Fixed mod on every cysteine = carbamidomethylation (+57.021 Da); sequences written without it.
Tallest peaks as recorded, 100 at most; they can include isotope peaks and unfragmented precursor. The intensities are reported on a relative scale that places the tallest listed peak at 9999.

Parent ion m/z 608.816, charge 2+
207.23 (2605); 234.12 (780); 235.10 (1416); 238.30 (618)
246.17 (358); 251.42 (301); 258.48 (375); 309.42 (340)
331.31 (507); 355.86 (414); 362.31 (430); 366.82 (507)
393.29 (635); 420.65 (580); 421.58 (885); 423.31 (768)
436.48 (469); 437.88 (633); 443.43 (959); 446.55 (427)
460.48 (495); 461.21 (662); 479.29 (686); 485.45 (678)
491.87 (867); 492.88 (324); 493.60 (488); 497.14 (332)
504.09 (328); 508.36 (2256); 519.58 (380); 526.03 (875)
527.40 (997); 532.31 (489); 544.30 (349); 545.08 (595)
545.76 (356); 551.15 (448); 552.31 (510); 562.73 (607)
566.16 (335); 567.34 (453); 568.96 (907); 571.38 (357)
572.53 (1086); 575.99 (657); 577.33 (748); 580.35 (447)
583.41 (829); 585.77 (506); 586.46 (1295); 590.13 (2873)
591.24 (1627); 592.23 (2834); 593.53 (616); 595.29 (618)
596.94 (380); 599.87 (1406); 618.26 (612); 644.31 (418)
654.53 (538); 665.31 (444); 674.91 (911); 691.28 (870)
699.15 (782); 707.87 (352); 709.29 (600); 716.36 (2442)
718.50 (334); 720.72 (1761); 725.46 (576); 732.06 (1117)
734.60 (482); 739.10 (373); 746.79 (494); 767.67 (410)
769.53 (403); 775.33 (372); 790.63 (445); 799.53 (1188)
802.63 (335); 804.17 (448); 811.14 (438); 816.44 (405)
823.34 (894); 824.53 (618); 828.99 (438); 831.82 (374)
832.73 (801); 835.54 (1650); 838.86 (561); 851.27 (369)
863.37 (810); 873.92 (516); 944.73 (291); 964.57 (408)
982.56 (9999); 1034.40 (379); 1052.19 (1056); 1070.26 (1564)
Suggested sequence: SFFDLVDFVK 99%
Formula: C60H85N11O16; Theoretical neutral mass: 1215.6176 Da; Matched intensity: 30%; Cleavages seen: 5 of 9; Residues whose order the peaks leave open: S1-F2, D4-V6, V9-K10
Peak assignments: 207.23 a2 | 235.10 b2 | 246.17 y2 | 393.29 y3 | 479.29 b4-H2O | 491.87 y8++ | 508.36 y4 | 592.23 b5-H2O | 599.87 p-H2O++ | 835.54 y7 | 964.57 y8-H2O | 982.56 y8

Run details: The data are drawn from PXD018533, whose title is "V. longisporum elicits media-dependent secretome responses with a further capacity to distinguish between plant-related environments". Species sampled: Verticillium longisporum. Sample details: strain: Vl43; material: culture supernatant (exoproteome); medium: simulated xylem medium; time: 4 days in test medium after 4 days pre-culture. Enzyme used for proteolysis: trypsin. The mass spectrometer used was LTQ Orbitrap Velos, with CID as the fragmentation method. Fragment masses are of low resolution, good to about 0.5 m/z.